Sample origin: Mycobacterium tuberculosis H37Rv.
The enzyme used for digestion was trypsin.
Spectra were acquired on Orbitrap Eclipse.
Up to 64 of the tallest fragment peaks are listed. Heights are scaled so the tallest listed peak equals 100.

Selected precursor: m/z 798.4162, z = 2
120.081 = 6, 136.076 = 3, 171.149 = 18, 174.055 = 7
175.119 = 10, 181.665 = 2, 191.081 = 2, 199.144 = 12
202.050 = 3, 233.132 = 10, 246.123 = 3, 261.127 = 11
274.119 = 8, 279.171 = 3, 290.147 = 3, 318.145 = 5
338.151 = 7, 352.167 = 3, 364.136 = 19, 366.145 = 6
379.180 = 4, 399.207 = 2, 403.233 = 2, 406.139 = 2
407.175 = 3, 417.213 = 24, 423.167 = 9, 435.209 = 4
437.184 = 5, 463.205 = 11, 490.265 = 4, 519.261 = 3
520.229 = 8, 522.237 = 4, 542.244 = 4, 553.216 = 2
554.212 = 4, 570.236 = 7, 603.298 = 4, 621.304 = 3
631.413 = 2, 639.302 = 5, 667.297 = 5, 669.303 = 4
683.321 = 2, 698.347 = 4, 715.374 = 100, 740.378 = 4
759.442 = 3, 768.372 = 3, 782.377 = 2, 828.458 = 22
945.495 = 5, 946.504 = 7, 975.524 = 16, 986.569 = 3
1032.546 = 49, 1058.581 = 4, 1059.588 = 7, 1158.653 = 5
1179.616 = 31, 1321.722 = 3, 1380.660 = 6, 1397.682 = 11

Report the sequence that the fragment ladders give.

Precursor (2+) at m/z 798.4162: neutral mass 1594.818 Da.

y ions read from the C-terminal end; the starting point is water plus a proton (19.018):
y1 175.119: +156.101 = R
y2 290.147: +115.028 = D
y3 403.233: +113.086 = L/I
y4 490.265: +87.032 = S
y6 715.374: +225.109 = possibly P + Q
y7 828.458: +113.084 = L/I
y8 975.524: +147.066 = F
y9 1032.546: +57.022 = G
y10 1179.616: +147.070 = F
y 1397.682: +218.066 = possibly A + M(+15.99), or M + S
Delta (MH+ - last y): 198.14 = a gap consistent with V + V

b series (read from the N-terminus; start 1.007, a proton):
b2 199.144: +198.137 = a gap consistent with V + V
b 417.213: +218.069 = possibly A + M(+15.99), or M + S
b 621.304: +204.091 = possibly F + G
b 768.372: +147.068 = F

So far the sequence reads [198.137][218.069]FGFL[225.109]SLDR, with masses in place of the unread parts. Mass does not tell L from I, so L stands for either.

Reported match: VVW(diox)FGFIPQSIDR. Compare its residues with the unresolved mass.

Gap 198.137 -> VV (198.137)
Gap 218.069 -> W(diox) (218.069)
Gap 225.109 -> PQ (225.111)
Its calculated mass is 1594.814 Da, and the precursor gives 1594.818.

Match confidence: 0.90
Assigned peaks: 120.081: immonium F, 171.149: a(2), 175.119: y(1), 199.144: b(2), 290.147: y(2), 318.145: internal VW(diox), 338.151: internal W(diox)F-CO, 352.167: internal FGF, 366.145: internal W(diox)F, 399.207: b(3)-H2O, 403.233: y(3), 417.213: b(3), 423.167: internal W(diox)FG, 490.265: y(4), 522.237: internal VW(diox)FG, 570.236: internal W(diox)FGF, 603.298: b(5)-H2O, 621.304: b(5), 698.347: y(6)-NH3, 715.374: y(6), 740.378: a(6), 768.372: b(6), 828.458: y(7), 975.524: y(8), 1032.546: y(9), 1179.616: y(10), 1380.660: y(11)-NH3, 1397.682: y(11)